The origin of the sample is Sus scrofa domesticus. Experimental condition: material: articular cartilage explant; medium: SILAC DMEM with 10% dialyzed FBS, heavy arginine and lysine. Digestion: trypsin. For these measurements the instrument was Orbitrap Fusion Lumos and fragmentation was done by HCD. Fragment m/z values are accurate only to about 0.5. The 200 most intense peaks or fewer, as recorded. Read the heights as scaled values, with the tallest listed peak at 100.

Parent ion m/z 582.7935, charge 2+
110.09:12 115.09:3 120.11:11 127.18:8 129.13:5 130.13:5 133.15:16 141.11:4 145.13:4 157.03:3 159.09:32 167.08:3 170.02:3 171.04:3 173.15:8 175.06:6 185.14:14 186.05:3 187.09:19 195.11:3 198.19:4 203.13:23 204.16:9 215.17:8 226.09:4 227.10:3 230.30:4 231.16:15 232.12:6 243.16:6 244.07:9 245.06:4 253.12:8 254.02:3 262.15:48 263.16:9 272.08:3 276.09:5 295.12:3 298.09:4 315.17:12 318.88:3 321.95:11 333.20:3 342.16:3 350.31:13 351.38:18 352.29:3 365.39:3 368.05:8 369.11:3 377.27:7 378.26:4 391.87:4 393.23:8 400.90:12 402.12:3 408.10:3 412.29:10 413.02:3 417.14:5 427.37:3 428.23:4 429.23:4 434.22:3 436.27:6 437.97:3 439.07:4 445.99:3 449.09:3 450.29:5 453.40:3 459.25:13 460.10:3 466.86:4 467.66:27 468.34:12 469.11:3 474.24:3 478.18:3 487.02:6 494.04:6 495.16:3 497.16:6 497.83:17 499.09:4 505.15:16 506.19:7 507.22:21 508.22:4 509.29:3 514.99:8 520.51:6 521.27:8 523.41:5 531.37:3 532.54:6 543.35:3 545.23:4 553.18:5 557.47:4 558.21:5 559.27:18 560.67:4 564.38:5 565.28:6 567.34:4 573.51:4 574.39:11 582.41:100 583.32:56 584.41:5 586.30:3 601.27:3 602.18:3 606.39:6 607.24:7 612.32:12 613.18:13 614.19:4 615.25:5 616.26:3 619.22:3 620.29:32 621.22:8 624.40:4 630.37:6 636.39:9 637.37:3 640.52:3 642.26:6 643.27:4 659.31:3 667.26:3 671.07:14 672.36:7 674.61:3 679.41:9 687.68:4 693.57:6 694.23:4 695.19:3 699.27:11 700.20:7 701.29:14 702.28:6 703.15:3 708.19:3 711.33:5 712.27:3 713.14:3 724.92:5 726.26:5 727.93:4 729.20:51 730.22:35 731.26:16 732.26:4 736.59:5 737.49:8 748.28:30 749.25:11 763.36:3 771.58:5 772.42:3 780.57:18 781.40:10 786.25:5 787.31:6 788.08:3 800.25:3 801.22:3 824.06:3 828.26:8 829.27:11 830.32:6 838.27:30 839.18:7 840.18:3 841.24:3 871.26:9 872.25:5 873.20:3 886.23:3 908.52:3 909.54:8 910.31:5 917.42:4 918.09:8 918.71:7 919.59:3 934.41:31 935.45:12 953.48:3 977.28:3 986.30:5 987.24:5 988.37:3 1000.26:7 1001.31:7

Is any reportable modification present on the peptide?
Yes. Modification list: a heavy SILAC label on R9.

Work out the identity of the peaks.
H immonium at 110.09, W immonium at 159.09, y1-H2O at 167.08, y1 at 185.14, a2 at 203.13, b2 at 231.16, y3 at 393.23, b3 at 417.14, y7++ at 467.66, y4 at 507.22, y4 13C at 508.22, b4 at 545.23, y5 at 620.29, y5 13C at 621.22, y6 at 748.28, y6 13C at 749.25, y7-NH3 at 917.42, y7 at 934.41, y7 13C at 935.45

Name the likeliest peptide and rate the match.
TEWQLNAHR[Label:13C(6)15N(4)] - very high

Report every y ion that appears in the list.
y1, y3, y4, y5, y6 and y7.

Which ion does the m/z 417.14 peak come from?
Ion: b3. m/z: 417.14. Corresponds to the first 3 residues (TEW), charge 1+.

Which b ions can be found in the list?
b2, b3 and b4.